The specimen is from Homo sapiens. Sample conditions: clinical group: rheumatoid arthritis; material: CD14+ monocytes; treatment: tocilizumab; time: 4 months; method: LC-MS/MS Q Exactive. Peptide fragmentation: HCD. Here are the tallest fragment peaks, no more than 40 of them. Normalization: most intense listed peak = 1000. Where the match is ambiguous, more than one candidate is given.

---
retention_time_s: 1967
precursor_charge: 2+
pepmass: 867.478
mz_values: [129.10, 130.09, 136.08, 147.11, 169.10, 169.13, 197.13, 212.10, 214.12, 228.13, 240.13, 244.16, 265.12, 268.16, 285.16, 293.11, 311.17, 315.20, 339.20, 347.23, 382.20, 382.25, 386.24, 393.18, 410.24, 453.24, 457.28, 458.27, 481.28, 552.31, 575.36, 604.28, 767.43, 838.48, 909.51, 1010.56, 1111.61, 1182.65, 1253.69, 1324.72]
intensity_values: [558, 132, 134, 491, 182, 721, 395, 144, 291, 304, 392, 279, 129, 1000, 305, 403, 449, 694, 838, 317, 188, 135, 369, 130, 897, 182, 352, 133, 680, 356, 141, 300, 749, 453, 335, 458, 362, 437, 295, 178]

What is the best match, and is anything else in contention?
AAAPVAAATTAAPAAAAAPAK
Probability correct: 99%
Other candidates: none in contention

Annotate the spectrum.
int(APV) at 268.16, b5+ at 410.24, int(AAPV) at 339.20, y9+ at 767.43, int(PV-CO) at 169.13, y3+ at 315.20, b6+ at 481.28, y1-H2O+ at 129.10, y1+ at 147.11, y12+ at 1010.56, y10+ at 838.48, b4+ at 311.17, y14+ at 1182.65, int(PV) at 197.13, int(AAP) at 240.13, y4+ at 386.24, y13+ at 1111.61, b7+ at 552.31, y5+ at 457.28, y11+ at 909.51, int(AAAA) at 285.16, y15+ at 1253.69, b3+ at 214.12, int(AP) at 169.10, int(PAAAAA) at 453.24, y16+ at 1324.72, y1-NH3+ at 130.09

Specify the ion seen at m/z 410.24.
m/z 410.24, ion b5+, the first 5 residues (AAAPV), charge 1+.